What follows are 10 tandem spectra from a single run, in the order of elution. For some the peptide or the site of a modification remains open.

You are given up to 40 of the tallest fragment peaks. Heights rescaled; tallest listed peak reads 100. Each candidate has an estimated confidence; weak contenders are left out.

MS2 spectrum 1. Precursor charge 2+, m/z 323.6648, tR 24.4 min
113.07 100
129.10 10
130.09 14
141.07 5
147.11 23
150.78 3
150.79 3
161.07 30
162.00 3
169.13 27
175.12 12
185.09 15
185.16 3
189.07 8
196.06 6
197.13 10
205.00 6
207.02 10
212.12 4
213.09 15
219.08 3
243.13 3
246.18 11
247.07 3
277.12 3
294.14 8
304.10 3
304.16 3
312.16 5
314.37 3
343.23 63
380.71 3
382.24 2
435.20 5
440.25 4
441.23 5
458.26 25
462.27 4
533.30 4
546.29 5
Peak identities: no assignments
Candidate peptides: unknown

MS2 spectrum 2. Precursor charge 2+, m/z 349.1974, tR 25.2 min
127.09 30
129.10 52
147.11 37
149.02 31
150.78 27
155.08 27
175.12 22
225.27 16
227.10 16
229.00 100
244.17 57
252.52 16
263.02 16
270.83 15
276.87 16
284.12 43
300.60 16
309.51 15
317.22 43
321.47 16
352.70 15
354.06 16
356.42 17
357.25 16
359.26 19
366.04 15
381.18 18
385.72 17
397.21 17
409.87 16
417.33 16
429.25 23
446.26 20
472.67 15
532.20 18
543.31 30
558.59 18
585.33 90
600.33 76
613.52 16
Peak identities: 147.11 (y1+ +K), 317.22 (y3+ +LG), 446.26 (y4+ +E), 543.31 (y5+ +P), 600.33 (y6+ +G), 155.08 (b2+ +PG), 381.18 (b4+ +PE), 129.10 (y1-H2O+), 127.09 (a2+), 284.12 (internal GPE), 397.21 (internal GPEL)
Candidate peptides:
1. PGPELGK | 85%
2. anything else | 15%
Monoisotopic mass: 696.3806 Da

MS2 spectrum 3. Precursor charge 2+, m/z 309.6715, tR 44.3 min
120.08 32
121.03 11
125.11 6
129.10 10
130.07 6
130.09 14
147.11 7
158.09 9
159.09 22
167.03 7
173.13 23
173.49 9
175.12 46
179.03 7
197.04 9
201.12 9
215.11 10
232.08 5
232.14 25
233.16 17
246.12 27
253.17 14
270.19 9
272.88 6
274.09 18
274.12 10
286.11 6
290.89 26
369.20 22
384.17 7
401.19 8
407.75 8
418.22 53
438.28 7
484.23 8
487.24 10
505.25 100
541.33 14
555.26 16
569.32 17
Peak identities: no assignments
Candidate peptides: no reliable match

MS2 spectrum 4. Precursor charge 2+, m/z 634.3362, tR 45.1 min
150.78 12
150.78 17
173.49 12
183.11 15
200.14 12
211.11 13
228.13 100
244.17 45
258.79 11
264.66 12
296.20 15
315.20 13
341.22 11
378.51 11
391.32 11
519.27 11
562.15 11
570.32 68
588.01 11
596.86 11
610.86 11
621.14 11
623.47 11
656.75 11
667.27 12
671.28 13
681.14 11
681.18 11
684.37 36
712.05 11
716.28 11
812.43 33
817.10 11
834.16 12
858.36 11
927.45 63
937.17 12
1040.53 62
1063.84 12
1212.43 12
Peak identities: no assignments
Candidate peptides: unknown

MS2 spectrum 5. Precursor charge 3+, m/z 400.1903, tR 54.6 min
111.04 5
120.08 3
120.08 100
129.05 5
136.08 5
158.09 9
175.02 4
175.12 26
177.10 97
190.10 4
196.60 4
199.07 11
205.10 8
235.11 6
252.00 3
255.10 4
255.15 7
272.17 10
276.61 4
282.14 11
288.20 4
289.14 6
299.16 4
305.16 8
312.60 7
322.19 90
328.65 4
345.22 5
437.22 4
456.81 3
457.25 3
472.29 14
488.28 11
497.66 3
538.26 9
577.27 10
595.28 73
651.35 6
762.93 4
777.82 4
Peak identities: no assignments
Candidate peptides: unknown

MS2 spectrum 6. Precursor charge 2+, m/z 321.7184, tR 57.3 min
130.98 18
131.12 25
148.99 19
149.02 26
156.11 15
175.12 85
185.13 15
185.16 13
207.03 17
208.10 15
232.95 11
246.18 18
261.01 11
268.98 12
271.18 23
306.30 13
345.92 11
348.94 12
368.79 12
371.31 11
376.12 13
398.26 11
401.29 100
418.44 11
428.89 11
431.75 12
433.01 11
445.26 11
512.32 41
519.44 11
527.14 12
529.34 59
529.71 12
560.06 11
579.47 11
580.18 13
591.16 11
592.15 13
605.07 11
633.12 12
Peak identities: no assignments
Candidate peptides: no confident match

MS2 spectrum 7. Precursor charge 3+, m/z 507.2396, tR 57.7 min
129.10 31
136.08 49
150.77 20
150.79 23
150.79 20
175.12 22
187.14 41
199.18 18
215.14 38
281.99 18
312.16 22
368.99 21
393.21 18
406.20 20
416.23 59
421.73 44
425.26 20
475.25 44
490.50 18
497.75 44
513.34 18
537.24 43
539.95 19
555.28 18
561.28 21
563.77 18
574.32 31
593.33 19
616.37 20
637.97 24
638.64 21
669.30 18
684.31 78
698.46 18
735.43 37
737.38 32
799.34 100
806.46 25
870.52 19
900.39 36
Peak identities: no assignments
Candidate peptides: no reliable match

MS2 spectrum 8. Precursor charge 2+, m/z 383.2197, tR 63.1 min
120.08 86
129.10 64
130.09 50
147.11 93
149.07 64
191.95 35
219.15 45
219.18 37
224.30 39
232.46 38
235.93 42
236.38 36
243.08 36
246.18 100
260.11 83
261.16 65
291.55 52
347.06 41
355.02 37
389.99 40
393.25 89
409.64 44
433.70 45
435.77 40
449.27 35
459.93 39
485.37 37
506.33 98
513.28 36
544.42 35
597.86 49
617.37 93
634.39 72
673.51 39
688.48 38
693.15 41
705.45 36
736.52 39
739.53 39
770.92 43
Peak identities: no assignments
Candidate peptides: not identified

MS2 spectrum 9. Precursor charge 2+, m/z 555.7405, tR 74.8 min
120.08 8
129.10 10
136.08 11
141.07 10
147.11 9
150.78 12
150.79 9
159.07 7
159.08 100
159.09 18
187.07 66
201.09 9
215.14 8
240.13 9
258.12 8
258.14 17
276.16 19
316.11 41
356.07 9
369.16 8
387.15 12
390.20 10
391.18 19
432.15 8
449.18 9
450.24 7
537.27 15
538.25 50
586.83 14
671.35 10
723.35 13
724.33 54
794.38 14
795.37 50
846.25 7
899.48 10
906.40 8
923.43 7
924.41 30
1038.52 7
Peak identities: no assignments
Candidate peptides: no confident match

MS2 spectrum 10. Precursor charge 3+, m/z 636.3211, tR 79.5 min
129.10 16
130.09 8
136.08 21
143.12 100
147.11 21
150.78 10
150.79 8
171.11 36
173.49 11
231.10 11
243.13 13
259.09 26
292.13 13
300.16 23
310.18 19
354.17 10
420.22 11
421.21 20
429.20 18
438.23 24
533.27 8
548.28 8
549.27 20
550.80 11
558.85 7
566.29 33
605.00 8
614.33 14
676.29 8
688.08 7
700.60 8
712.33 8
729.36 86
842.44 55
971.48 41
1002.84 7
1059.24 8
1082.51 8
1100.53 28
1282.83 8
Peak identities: no assignments
Candidate peptides: no confident match

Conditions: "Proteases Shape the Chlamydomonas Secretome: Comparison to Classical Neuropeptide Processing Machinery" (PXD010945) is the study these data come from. The biological source of the sample is Chlamydomonas reinhardtii. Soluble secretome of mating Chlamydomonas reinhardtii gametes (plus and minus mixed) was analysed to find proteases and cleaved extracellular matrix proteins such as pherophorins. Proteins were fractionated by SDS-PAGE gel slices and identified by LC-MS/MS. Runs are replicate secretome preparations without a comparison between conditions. The sample: material: soluble secretome of mating gametes; extract: SDS-PAGE gel slice, tryptic digest. Proteins were subjected to digestion with trypsin. The instrument in this experiment was Orbitrap Fusion.